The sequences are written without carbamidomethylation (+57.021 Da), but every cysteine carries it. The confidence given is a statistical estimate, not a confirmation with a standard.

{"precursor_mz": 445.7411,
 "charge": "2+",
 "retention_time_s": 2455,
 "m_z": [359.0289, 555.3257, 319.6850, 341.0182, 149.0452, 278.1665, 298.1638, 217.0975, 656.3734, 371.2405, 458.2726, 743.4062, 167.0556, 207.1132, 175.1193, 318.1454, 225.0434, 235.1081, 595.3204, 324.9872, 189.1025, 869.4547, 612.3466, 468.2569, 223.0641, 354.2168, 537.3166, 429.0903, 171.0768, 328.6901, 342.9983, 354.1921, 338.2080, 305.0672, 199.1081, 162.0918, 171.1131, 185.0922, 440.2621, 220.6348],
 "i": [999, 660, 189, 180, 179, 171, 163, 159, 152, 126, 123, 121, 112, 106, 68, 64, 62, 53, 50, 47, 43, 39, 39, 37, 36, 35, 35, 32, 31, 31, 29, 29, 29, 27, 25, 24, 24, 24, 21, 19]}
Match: FSTPSPVR
Estimated confidence: 99%
Not ruled out: none in contention
PTMs: none
Matched intensity: 50%
Bonds covered: 6 of 7
Protein: Cartilage acidic protein 1 (Crtac1, Q8R555)
Position in protein: 340-347
Species: Mus musculus
Residues whose order the peaks leave open: P6-V7
Identified fragments:
ion	m/z
y1	175.1193
y3	371.2405
y4	458.2726
y5	555.3257
y5(2+)	278.1665
y6	656.3734
y6(2+)	328.6901
y7	743.4062
b2	235.1081
y3-NH3	354.2168
y4-H2O	440.2621
y4-H2O(2+)	220.6348
y5-H2O	537.3166
y6-H2O(2+)	319.6850
b2-H2O	217.0975
b3-H2O	318.1454
a2	207.1132
internal-TP-CO	171.1131
internal-PS	185.0922
internal-TP	199.1081

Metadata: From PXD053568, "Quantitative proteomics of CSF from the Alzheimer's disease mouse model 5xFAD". Species of origin: Mus musculus. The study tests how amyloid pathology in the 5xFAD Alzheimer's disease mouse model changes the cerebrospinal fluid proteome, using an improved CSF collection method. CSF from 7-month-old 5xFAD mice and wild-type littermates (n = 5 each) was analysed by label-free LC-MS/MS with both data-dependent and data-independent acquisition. The digestion used trypsin. MS2 spectra: HCD, acquired on Q Exactive HF.